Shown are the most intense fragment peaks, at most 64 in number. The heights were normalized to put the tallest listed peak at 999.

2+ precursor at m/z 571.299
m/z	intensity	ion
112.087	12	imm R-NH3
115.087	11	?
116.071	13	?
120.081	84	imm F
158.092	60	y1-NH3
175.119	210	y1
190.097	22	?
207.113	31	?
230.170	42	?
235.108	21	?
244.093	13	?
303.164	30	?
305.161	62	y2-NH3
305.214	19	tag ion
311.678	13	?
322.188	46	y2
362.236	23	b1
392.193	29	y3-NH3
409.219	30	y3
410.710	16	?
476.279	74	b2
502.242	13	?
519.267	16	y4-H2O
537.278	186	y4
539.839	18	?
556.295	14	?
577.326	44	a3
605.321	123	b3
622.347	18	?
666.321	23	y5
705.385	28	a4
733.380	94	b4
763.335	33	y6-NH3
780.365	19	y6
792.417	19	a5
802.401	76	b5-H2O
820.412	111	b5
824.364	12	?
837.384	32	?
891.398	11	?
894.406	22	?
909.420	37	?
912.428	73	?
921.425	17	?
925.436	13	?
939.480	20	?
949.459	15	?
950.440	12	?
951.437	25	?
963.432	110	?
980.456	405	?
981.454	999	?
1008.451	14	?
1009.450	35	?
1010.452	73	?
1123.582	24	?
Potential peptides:
1) (+304.21)-GNEQSFR, probability 0.99
Calculated monoisotopic mass: 1140.5848 Da
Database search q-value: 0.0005
Precursor neutral mass: 1140.583 Da

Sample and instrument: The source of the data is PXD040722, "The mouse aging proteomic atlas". The biological material was derived from Mus musculus. Sample conditions: strain: C57BL/6J; genotype: wild type; mixed in run: ages 6, 15, 24 and 30 months. Proteins were digested with trypsin. Acquisition was done on Orbitrap Fusion Lumos.